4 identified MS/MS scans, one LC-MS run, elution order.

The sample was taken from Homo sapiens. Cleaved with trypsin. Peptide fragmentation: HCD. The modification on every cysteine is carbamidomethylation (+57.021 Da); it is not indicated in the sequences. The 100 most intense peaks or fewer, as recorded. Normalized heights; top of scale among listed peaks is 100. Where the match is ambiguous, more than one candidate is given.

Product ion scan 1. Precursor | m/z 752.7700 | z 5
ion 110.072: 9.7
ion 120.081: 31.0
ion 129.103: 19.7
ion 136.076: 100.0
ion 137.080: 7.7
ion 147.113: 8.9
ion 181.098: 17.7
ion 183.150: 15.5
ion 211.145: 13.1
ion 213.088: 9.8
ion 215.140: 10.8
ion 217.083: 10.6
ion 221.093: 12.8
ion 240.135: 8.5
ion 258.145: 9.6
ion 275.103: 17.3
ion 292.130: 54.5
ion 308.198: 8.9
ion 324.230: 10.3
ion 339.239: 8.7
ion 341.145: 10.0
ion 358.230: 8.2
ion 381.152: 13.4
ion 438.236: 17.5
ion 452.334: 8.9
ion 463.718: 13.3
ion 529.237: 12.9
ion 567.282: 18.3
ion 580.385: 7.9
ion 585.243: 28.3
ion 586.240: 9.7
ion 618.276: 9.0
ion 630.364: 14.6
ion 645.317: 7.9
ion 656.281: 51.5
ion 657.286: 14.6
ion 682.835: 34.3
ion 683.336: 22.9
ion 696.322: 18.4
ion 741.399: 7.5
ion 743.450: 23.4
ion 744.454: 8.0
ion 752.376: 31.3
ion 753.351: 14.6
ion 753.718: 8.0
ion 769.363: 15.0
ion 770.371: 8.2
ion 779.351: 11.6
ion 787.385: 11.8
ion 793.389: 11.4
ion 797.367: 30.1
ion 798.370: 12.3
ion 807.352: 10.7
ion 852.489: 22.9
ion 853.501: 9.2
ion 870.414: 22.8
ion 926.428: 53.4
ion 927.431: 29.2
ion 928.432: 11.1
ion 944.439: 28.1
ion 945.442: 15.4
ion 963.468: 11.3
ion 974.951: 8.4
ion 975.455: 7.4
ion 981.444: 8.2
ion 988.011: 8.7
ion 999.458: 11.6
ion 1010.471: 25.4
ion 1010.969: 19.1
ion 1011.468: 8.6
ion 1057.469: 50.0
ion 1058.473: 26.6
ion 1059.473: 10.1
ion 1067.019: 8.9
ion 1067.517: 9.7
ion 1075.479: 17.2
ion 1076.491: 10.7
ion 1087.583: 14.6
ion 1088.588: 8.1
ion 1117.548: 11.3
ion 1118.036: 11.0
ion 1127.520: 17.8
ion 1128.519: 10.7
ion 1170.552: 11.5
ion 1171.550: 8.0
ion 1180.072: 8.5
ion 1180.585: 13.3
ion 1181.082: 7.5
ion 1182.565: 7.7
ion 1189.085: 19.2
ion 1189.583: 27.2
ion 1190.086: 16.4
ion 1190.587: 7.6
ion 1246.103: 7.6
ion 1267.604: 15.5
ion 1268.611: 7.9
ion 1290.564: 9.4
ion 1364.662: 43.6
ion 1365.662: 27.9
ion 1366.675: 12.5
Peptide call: YQKPIIQSEYGAETIAGFHQDPPLMFTEEYQK isolated at M+1 (prob. 90%)
Cleavages seen: 12 of 31
Protein match: Beta-glucuronidase (GUSB, P08236)
Protein positions: 532-563
Protein's organism: Homo sapiens
Observed mass: 3758.814 Da (M+1 peak)
Peak identities:
* 110.072 = imm H
* 120.081 = imm F
* 129.103 = y1-H2O
* 136.076 = imm Y
* 137.080 = imm Y iso1
* 147.113 = y1
* 183.150 = int. PI-CO
* 211.145 = int. PI
* 213.088 = int. DP
* 215.140 = int. TI
* 217.083 = int. SE
* 221.093 = int. YG
* 258.145 = y2-NH3
* 275.103 = b2-NH3
* 292.130 = b2
* 308.198 = int. PPL
* 324.230 = int. PII
* 339.239 = int. KPI
* 341.145 = int. QDP
* 381.152 = int. HQD
* 438.236 = y3
* 463.718 = y7-H2O++
* 529.237 = y8-H2O++
* 567.282 = y4
* 630.364 = b5
* 682.835 = y11-H2O++
* 683.336 = y11-H2O++ iso1
* 696.322 = y5
* 743.450 = b6
* 744.454 = b6 iso1
* 779.351 = y6-H2O
* 797.367 = y6
* 798.370 = y6 iso1
* 926.428 = y7-H2O
* 927.431 = y7-H2O iso1
* 928.432 = y7-H2O iso2
* 944.439 = y7
* 945.442 = y7 iso1
* 974.951 = y16-H2O++
* 975.455 = y16-H2O++ iso1
* 1010.471 = y17-H2O++
* 1010.969 = y17-H2O++ iso1
* 1011.468 = y17-H2O++ iso2
* 1057.469 = y8-H2O
* 1058.473 = y8-H2O iso1
* 1059.473 = y8-H2O iso2
* 1067.019 = y18-H2O++
* 1067.517 = y18-H2O++ iso1
* 1075.479 = y8
* 1076.491 = y8 iso1
* 1087.583 = b9
* 1088.588 = b9 iso1
* 1117.548 = y19-H2O++
* 1118.036 = y19-NH3++
* 1170.552 = y9-H2O
* 1171.550 = y9-H2O iso1
* 1180.072 = b21-H2O++
* 1189.085 = b21++
* 1189.583 = b21++ iso1
* 1190.086 = b21++ iso2
* 1190.587 = b21++ iso3
* 1267.604 = y10-H2O
* 1268.611 = y10-H2O iso1
* 1364.662 = y11-H2O
* 1365.662 = y11-H2O iso1
* 1366.675 = y11-H2O iso2

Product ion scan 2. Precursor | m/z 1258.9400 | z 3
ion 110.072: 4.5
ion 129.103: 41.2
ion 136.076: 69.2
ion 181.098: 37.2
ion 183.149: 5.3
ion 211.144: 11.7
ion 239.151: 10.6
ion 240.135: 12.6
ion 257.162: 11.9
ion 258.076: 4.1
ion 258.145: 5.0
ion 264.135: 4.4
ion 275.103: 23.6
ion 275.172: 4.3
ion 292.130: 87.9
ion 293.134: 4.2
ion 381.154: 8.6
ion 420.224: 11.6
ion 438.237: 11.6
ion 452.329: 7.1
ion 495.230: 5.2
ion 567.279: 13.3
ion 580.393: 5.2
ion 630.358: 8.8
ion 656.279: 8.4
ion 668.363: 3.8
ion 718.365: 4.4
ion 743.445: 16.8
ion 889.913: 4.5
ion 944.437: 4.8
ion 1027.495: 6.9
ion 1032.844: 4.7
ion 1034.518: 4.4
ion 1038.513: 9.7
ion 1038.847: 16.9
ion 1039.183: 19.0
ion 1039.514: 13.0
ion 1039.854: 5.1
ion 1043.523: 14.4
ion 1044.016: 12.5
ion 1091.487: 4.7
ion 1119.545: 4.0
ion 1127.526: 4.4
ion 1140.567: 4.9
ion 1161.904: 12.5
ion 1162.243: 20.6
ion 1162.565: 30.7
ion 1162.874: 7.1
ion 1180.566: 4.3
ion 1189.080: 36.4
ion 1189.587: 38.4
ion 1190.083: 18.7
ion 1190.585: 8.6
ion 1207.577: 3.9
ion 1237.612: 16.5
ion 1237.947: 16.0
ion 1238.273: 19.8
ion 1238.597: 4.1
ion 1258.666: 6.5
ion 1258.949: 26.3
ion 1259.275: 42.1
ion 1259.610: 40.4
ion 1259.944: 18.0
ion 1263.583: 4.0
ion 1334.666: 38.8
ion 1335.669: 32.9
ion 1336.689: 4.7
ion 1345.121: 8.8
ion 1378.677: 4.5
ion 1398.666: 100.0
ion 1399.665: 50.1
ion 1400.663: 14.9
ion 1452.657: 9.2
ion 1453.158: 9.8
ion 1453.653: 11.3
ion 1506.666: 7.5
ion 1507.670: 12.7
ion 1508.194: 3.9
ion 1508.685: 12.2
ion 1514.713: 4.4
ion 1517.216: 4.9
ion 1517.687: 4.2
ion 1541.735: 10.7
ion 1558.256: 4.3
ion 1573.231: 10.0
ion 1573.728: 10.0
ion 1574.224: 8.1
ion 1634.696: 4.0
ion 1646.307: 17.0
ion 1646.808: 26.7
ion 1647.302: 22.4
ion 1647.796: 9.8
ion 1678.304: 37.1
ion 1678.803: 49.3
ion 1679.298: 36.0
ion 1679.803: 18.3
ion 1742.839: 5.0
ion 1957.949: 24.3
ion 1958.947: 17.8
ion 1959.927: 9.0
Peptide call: YQKPIIQSEYGAETIAGFHQDPPLM(ox)FTEEYQK (prob. 99%)
Cleavages seen: 13 of 31
Protein match: Beta-glucuronidase (GUSB, P08236)
Protein positions: 532-563
Protein's organism: Homo sapiens
Observed mass: 3773.798 Da
Peak identities:
* 110.072 = imm H
* 129.103 = y1-H2O
* 136.076 = imm Y
* 183.149 = int. PI-CO
* 211.144 = int. PI
* 257.162 = y2-H2O
* 258.145 = y2-NH3
* 264.135 = a2
* 275.103 = b2-NH3
* 275.172 = y2
* 292.130 = b2
* 293.134 = b2 iso1
* 381.154 = int. HQD
* 420.224 = b3
* 438.237 = y3
* 567.279 = y4
* 630.358 = b5
* 668.363 = int. PIIQSE
* 743.445 = b6
* 889.913 = y14++
* 944.437 = y7
* 1091.487 = y8
* 1140.567 = y9-CH4SO
* 1161.904 = y30+++
* 1162.243 = y30+++ iso1
* 1180.566 = b21-NH3++
* 1189.080 = b21++
* 1189.587 = b21++ iso1
* 1190.083 = b21++ iso2
* 1190.585 = b21++ iso3
* 1237.612 = b22++
* 1258.949 = p+++
* 1259.275 = p+++ iso1
* 1259.610 = p+++ iso2
* 1259.944 = p+++ iso3
* 1334.666 = y11-CH4SO
* 1335.669 = y11-CH4SO iso1
* 1398.666 = y11
* 1399.665 = y11 iso1
* 1400.663 = y11 iso2
* 1452.657 = y25++
* 1453.158 = y25++ iso1
* 1453.653 = y25++ iso2
* 1507.670 = y26-H2O++
* 1508.194 = y26-NH3++
* 1508.685 = y26-NH3++ iso1
* 1573.231 = y27++
* 1573.728 = y27++ iso1
* 1574.224 = y27++ iso2
* 1646.307 = y29-CH4SO++
* 1646.808 = y29-CH4SO++ iso1
* 1647.302 = y29-CH4SO++ iso2
* 1647.796 = y29-CH4SO++ iso3
* 1678.304 = y29++
* 1678.803 = y29++ iso1
* 1679.298 = y29++ iso2
* 1679.803 = y29++ iso3

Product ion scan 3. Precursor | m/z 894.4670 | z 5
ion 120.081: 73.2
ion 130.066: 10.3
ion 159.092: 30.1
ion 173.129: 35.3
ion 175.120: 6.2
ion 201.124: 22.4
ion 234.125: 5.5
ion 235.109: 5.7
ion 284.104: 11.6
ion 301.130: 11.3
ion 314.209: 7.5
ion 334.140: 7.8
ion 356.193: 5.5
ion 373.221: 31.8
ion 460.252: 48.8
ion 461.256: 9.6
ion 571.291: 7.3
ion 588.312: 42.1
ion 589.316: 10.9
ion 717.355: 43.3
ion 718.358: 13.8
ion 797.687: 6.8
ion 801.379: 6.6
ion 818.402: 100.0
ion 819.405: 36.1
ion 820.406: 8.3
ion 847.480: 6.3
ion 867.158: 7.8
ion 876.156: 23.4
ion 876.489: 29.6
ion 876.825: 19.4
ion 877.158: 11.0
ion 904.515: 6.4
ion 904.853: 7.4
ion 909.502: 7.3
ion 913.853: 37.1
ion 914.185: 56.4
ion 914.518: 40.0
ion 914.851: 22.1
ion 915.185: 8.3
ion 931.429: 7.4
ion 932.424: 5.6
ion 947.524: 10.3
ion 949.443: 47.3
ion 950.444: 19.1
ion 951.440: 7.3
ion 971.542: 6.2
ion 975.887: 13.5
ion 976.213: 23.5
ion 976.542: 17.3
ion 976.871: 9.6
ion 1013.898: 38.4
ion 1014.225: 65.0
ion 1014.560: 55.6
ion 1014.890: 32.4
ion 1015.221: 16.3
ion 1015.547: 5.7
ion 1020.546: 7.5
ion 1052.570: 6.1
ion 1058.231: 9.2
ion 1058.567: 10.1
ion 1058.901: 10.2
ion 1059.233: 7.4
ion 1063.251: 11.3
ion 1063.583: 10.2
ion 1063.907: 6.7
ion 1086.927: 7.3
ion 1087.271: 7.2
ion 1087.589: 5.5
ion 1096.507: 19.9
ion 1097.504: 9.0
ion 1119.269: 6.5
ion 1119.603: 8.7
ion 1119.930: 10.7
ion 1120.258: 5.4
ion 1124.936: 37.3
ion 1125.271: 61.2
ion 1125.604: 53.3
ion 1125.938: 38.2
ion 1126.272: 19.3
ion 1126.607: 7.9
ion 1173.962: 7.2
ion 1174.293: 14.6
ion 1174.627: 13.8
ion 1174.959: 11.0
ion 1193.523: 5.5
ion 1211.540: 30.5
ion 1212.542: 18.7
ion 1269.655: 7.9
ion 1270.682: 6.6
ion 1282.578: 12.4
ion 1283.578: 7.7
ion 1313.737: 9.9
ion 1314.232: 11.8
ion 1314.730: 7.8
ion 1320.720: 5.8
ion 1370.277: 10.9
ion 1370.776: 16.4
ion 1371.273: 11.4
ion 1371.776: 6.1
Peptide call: SLLEQYHLGLDQKRRKYVVGELIWNFADFMTEQSPTR (prob. 99%)
Cleavages seen: 17 of 36
Protein match: Beta-glucuronidase (GUSB, P08236)
Protein positions: 564-600
Protein's organism: Homo sapiens
Observed mass: 4467.299 Da
Peak identities:
* 120.081 = imm F
* 159.092 = imm W
* 173.129 = a2
* 175.120 = y1
* 201.124 = b2
* 301.130 = int. YH
* 314.209 = b3
* 334.140 = int. FAD
* 356.193 = y3-NH3
* 373.221 = y3
* 460.252 = y4
* 461.256 = y4 iso1
* 571.291 = y5-NH3
* 588.312 = y5
* 589.316 = y5 iso1
* 717.355 = y6
* 718.358 = y6 iso1
* 801.379 = y7-NH3
* 818.402 = y7
* 819.405 = y7 iso1
* 820.406 = y7 iso2
* 876.156 = b22+++
* 876.489 = b22+++ iso1
* 876.825 = b22+++ iso2
* 877.158 = b22+++ iso3
* 913.853 = b23+++
* 914.185 = b23+++ iso1
* 914.518 = b23+++ iso2
* 914.851 = b23+++ iso3
* 931.429 = y8-H2O
* 949.443 = y8
* 950.444 = y8 iso1
* 951.440 = y8 iso2
* 975.887 = b24+++
* 976.213 = b24+++ iso1
* 976.542 = b24+++ iso2
* 976.871 = b24+++ iso3
* 1013.898 = b25+++
* 1014.225 = b25+++ iso1
* 1014.560 = b25+++ iso2
* 1014.890 = b25+++ iso3
* 1096.507 = y9
* 1097.504 = y9 iso1
* 1124.936 = b28+++
* 1125.271 = b28+++ iso1
* 1125.604 = b28+++ iso2
* 1125.938 = b28+++ iso3
* 1173.962 = b29+++
* 1174.293 = b29+++ iso1
* 1174.627 = b29+++ iso2
* 1174.959 = b29+++ iso3
* 1193.523 = y10-H2O
* 1211.540 = y10
* 1212.542 = y10 iso1
* 1269.655 = b11
* 1282.578 = y11
* 1283.578 = y11 iso1
* 1313.737 = b22++
* 1314.232 = b22++ iso1
* 1314.730 = b22++ iso2
* 1370.277 = b23++
* 1370.776 = b23++ iso1
* 1371.273 = b23++ iso2
* 1371.776 = b23++ iso3

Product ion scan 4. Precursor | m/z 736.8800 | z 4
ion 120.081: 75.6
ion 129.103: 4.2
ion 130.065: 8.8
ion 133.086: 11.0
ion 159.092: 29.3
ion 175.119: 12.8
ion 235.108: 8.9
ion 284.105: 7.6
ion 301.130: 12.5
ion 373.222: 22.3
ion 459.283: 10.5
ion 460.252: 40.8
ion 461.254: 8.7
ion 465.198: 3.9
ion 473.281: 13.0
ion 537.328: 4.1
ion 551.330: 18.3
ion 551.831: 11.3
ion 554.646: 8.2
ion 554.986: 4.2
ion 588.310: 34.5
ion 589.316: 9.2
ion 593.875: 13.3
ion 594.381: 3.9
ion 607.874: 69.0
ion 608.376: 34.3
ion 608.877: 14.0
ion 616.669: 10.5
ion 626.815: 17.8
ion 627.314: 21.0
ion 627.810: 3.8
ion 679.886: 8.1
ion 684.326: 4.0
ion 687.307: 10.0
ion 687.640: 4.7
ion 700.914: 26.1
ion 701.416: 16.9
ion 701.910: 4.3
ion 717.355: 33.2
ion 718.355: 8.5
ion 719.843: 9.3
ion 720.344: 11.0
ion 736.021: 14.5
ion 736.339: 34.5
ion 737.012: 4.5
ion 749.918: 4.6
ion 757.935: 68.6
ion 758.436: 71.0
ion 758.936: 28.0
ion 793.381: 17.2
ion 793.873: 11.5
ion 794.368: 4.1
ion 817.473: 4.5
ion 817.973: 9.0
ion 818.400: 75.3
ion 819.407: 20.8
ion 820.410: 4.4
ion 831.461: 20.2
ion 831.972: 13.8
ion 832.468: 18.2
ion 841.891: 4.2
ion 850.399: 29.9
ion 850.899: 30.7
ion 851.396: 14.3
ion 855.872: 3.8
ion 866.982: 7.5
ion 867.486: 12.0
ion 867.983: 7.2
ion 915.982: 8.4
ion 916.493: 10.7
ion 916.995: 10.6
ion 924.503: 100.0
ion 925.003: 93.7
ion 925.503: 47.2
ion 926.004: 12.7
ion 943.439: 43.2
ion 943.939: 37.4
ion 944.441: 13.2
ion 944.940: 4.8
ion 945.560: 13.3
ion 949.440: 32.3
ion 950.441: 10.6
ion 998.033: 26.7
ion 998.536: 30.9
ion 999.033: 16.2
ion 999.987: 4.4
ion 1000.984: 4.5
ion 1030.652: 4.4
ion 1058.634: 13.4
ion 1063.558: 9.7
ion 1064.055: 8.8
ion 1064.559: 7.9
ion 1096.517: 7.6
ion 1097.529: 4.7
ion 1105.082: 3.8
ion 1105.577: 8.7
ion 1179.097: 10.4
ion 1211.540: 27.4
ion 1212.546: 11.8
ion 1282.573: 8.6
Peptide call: RRKYVVGELIWNFADFMTEQSPTR isolated at M+1 (prob. 90%)
Cleavages seen: 14 of 23
Protein match: Beta-glucuronidase (GUSB, P08236)
Protein positions: 577-600
Protein's organism: Homo sapiens
Observed mass: 2943.491 Da (M+1 peak)
Peak identities:
* 120.081 = imm F
* 159.092 = imm W
* 175.119 = y1
* 301.130 = int. WN
* 373.222 = y3
* 460.252 = y4
* 461.254 = y4 iso1
* 551.330 = b9++
* 551.831 = b9++ iso1
* 554.646 = b13+++
* 554.986 = b13+++ iso1
* 588.310 = y5
* 589.316 = y5 iso1
* 607.874 = b10++
* 608.376 = b10++ iso1
* 608.877 = b10++ iso2
* 616.669 = b15+++
* 700.914 = b11++
* 701.416 = b11++ iso1
* 717.355 = y6
* 718.355 = y6 iso1
* 757.935 = b12++
* 758.436 = b12++ iso1
* 758.936 = b12++ iso2
* 818.400 = y7
* 819.407 = y7 iso1
* 820.410 = y7 iso2
* 831.461 = b13++
* 866.982 = b14++
* 867.486 = b14++ iso1
* 867.983 = b14++ iso2
* 915.982 = b15-NH3++
* 924.503 = b15++
* 925.003 = b15++ iso1
* 925.503 = b15++ iso2
* 926.004 = b15++ iso3
* 949.440 = y8
* 950.441 = y8 iso1
* 998.033 = b16++
* 998.536 = b16++ iso1
* 999.033 = b16++ iso2
* 1063.558 = b17++
* 1064.055 = b17++ iso1
* 1064.559 = b17++ iso2
* 1096.517 = y9
* 1097.529 = y9 iso1
* 1105.082 = b18-H2O++
* 1105.577 = b18-NH3++
* 1211.540 = y10
* 1212.546 = y10 iso1
* 1282.573 = y11